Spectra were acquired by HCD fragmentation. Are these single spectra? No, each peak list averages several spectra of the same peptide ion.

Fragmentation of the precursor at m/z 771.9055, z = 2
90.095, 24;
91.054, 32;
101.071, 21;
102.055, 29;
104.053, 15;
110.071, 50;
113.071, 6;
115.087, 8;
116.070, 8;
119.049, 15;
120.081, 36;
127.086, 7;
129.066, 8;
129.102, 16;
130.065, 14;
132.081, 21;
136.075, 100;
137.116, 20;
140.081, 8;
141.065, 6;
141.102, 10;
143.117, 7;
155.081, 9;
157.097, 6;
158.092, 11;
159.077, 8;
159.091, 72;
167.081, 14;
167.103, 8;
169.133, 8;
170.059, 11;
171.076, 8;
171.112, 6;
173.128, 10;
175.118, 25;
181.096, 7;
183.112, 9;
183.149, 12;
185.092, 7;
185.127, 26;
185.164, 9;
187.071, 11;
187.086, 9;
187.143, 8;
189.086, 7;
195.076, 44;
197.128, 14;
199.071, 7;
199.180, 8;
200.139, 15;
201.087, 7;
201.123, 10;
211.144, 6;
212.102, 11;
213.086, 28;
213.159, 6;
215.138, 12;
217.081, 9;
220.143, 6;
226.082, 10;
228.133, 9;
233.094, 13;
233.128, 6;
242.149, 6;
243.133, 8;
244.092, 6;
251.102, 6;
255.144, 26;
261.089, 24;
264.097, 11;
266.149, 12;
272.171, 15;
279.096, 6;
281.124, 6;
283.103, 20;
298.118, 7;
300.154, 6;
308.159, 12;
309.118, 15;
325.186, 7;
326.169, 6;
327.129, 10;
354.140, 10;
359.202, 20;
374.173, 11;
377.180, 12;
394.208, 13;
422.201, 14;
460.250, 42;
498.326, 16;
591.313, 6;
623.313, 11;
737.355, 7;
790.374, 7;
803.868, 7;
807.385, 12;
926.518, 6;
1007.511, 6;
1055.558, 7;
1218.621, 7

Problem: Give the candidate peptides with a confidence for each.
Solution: NPLYEEIADVTIR[Label:13C(6)15N(4)] (confident)

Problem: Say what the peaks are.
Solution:
- Imm-Y, 136.075
- b2-NH3, 195.076
- Imm-E, 102.055
- y1, 185.127
- y4, 498.326
- b3-NH3, 308.159
- b2, 212.102
- b3, 325.186
- y10, 1218.621
- y9, 1055.558
- y8, 926.518